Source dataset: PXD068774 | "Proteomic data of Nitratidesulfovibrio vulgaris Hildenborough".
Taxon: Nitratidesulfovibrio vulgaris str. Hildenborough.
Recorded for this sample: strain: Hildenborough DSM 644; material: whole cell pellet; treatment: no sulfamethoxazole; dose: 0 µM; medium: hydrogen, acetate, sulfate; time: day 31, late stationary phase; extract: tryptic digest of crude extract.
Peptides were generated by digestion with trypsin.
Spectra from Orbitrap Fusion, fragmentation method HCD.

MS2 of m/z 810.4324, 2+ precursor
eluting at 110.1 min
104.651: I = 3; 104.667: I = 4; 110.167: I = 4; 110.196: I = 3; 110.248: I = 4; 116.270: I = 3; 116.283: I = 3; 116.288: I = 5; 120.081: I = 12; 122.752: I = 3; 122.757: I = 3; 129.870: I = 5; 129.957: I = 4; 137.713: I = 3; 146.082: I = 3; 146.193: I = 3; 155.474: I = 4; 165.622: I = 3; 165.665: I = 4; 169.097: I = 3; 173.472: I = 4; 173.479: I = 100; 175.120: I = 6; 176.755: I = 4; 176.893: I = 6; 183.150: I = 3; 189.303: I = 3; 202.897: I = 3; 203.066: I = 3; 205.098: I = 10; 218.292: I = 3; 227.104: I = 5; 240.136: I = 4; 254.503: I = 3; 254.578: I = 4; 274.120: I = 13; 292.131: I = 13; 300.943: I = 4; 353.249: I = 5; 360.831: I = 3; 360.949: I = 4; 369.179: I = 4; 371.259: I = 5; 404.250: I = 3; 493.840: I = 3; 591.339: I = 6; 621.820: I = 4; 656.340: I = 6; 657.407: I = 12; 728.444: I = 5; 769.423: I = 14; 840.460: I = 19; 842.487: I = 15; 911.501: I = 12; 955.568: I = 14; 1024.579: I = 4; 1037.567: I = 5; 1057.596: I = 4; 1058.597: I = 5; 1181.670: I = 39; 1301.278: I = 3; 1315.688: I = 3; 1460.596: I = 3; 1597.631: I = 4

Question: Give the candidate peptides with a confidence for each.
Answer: GFSFPELNAGALAGLR
Conf.: 0.99

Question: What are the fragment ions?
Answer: 120.081 immonium F; 175.120 y1; 205.098 b2; 274.120 b3-H2O; 292.131 b3; 591.339 y12++; 657.407 y7; 728.444 y8; 842.487 y9; 955.568 y10; 1181.670 y12

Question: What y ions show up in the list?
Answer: y1, y7, y8, y9, y10 and y12.

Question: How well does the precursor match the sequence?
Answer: Expected m/z 810.4306; deviation +2.2 ppm.